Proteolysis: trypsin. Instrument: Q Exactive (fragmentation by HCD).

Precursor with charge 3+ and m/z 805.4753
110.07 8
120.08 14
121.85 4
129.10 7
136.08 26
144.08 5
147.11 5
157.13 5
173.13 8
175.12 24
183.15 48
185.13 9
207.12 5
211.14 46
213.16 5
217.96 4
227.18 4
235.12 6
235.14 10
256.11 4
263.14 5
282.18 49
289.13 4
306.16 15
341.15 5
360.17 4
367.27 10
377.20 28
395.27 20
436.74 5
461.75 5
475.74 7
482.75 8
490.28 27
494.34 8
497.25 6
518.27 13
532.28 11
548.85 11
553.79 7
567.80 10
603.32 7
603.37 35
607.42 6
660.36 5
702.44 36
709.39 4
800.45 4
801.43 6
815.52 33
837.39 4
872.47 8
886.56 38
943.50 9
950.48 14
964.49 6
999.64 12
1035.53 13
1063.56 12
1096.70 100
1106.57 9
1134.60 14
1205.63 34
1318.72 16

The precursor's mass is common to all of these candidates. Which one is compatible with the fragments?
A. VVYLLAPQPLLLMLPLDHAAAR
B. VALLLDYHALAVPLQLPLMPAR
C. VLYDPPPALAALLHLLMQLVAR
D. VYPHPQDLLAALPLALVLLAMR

Answer D: VYPHPQDLLAALPLALVLLAMR.

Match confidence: 0.99
Fragment matches: 1096.70 is y10+, 282.18 is int. ALP, 183.15 is int. LP-CO, 211.14 is int. LP, 886.56 is y8+, 702.44 is y6+, 603.37 is y5+, 1205.63 is b11+, 815.52 is y7+, 377.20 is y3+, 490.28 is y4+, 136.08 is Imm-Y, 175.12 is y1+, 395.27 is int. ALPL, 1318.72 is b12+, 306.16 is y2+, 1134.60 is b10+, 950.48 is b8+, 1063.56 is b9+, 999.64 is y9+, 548.85 is y10++, 532.28 is b9++, 567.80 is b10++, 235.14 is a2+, 185.13 is int. LA, 494.34 is int. PLALV, 110.07 is Imm-H, 603.32 is b11++, 475.74 is b8++, 607.42 is int. PLALVL, 235.12 is int. PH, 497.25 is b4+, 157.13 is int. LA-CO, 263.14 is b2+, 213.16 is int. LV, 207.12 is int. PH-CO, 341.15 is int. PQD, 289.13 is y2-NH3+, 227.18 is int. LL, 837.39 is b7+, 800.45 is b15++, 360.17 is y3-NH3+